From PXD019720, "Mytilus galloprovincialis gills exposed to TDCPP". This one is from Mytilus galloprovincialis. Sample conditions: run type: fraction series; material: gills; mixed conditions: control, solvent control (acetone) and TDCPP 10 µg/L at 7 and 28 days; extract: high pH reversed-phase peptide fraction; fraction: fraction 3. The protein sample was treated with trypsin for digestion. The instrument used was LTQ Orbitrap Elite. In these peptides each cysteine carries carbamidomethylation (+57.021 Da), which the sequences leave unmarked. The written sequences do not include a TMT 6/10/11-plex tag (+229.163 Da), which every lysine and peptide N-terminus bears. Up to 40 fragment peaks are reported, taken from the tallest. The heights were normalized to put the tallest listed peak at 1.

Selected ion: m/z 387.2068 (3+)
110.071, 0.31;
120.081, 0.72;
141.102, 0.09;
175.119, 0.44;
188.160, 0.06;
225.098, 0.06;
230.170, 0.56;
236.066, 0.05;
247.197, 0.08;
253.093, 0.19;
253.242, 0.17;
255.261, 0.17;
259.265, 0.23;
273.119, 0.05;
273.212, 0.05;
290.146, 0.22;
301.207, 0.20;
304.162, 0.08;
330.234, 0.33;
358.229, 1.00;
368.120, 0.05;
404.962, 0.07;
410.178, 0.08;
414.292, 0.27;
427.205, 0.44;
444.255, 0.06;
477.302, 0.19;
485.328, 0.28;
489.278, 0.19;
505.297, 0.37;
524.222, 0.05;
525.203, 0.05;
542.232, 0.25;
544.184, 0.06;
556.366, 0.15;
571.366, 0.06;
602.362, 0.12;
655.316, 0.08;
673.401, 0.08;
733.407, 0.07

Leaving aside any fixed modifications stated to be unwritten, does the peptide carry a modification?
Nope.

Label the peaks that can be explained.
y1 +R 175.119, y2 +D 290.146, y3 +H 427.205, y4 +D 542.232, y5 +L 655.316, b1 +Q 358.229, b2 +F 505.297, b4 +LD 733.407, y2-NH3 273.119, y3-NH3 410.178, y4-H2O 524.222, y4-NH3 525.203, a1 330.234, a2 477.302, int DH-CO 225.098, int DH 253.093, int DHD 368.120, immonium H 110.071, immonium F 120.081, cleaved tag 230.170

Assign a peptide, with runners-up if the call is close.
#1 QFLDHDR (confident, 99%)

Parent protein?
EF-hand domain-containing family member C2 (MGAL_10B086786, A0A8B6FB46), residues 233 to 239 (shared; other genes: 1).

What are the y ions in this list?
y1, y2, y3, y4 and y5.